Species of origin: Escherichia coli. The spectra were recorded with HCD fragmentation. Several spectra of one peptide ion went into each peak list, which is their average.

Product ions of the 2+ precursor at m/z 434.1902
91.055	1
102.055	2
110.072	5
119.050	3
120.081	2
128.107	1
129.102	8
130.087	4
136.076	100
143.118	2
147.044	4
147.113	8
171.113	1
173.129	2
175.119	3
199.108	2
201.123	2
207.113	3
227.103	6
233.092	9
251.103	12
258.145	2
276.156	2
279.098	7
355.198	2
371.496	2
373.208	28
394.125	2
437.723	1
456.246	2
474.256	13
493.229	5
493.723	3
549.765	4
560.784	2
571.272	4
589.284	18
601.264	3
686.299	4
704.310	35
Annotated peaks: 102.055 = imm. E, 129.102 = y1-H2O+, 130.087 = y1-NH3+, 136.076 = imm. Y, 147.113 = y1+, 171.113 = int(TP-CO), 199.108 = int(TP), 227.103 = int(PE), 251.103 = a2+, 258.145 = y2-H2O+, 276.156 = y2+, 279.098 = b2+, 355.198 = y3-H2O+, 373.208 = y3+, 394.125 = b3+, 456.246 = y4-H2O+, 474.256 = y4+, 571.272 = y5-H2O+, 589.284 = y5+, 686.299 = y6-H2O+, 704.310 = y6+
Putative IDs:
#1 YN[+0.9840]DTPEK 0.99
Chemical formula: C37H54N8O16 | Theoretical neutral mass: 866.3658 Da | Cleavages seen: 6 of 6 | Source protein: 3-oxoacyl-[acyl-carrier-protein] synthase 1 (fabB, P0A953) | Residues: 211-217